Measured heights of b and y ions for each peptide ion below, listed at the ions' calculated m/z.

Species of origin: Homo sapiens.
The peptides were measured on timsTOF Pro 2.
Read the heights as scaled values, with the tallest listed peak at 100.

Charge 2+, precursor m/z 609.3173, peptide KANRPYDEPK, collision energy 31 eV
> peak(1089.532, 34.4) y9
> peak(1018.495, 37.4) y8
> peak(974.469, 61.6) b8
> peak(845.426, 55.6) b7
> peak(748.351, 72.7) y6
> peak(470.283, 100.0) b4
> peak(373.208, 71.7) y3
> peak(244.166, 56.5) y2

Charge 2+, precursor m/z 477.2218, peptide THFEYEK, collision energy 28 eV
> peak(852.389, 22.6) y6
> peak(807.331, 21.6) b6
> peak(715.330, 100.0) y5
> peak(678.288, 11.3) b5
> peak(568.261, 31.2) y4
> peak(515.225, 8.3) b4
> peak(439.219, 27.9) y3
> peak(386.182, 39.5) b3
> peak(239.114, 26.2) b2

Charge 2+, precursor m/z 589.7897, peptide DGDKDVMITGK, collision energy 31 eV
> peak(1032.467, 40.0) b10
> peak(975.445, 64.4) b9
> peak(891.497, 9.6) y8
> peak(874.398, 67.8) b8
> peak(763.402, 64.4) y7
> peak(761.313, 85.2) b7
> peak(648.375, 9.6) y6
> peak(630.273, 100.0) b6
> peak(549.307, 55.7) y5
> peak(531.205, 91.3) b5
> peak(418.266, 48.7) y4
> peak(416.178, 33.9) b4
> peak(305.182, 53.9) y3
> peak(204.134, 58.3) y2

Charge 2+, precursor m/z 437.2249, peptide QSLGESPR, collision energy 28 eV
> peak(745.384, 72.8) y7
> peak(658.352, 100.0) y6
> peak(545.268, 58.8) y5
> peak(488.246, 49.1) y4
> peak(359.204, 99.1) y3
> peak(272.172, 64.9) y2